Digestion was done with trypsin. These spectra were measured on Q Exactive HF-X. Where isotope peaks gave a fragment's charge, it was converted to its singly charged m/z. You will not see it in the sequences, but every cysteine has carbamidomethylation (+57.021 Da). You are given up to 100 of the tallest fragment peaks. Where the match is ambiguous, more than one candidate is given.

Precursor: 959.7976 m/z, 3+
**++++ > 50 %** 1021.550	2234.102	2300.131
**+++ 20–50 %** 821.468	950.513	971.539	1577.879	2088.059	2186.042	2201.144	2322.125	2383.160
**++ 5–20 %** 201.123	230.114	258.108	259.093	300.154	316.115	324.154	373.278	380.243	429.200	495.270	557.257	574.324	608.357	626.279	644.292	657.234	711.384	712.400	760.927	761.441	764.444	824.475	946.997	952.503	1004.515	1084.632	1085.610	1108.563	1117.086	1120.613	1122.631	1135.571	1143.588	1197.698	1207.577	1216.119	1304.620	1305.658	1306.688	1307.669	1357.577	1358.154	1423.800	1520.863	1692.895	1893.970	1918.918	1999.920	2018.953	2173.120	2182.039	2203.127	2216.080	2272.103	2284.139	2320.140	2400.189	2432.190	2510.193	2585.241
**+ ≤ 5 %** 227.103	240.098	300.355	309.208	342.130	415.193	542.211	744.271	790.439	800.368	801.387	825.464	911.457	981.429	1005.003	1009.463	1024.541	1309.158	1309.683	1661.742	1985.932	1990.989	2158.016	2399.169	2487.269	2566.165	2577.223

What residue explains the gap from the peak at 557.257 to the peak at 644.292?
The gap comes to 87.035. The residue that fits is serine (S), residue mass 87.032.

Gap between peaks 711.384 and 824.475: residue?
The peaks are 113.091 apart, matching leucine or isoleucine (L/I) with residue mass 113.084.

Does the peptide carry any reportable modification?
Yes; a SILAC label on K27.

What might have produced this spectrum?
IGEEQSPEDAEDGPPELLFIHGGHTAK[Label:2H(4)], probability 99%

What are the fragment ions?
b3	300.15
GEE internal	316.12
PPE internal	324.15
PED internal	342.13
b4	429.20
PEDAE internal	542.21
b5	557.26
y6	574.32
b6-H2O	626.28
b6	644.29
PEDAED internal	657.23
y7	711.38
y13++	712.40
y14++	760.93
y8	824.48
y17++	911.46
y18++	947.00
y9	971.54
y19++	1004.52
y10	1084.63
y21-H2O++	1108.56
y11	1197.70
y23-H2O++	1216.12
y13	1423.80
y14	1520.86
y15	1577.88
y16	1692.90
y19-NH3	1990.99
y21-H2O	2216.08
y21	2234.10
y23-NH3	2432.19

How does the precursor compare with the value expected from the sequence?
Using the theoretical m/z of 959.7995, one obtains an error of -2.0 ppm.

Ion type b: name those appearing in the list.
b3, b4, b5 and b6.

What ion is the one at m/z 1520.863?
The identity of the m/z 1520.863 peak is y14: the last 14 residues (PPELLFIHGGHTAK), charge 1+.

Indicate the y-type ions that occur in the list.
y6, y7, y8, y9, y10, y11, y13, y14, y15, y16, y17, y18, y19 and y21.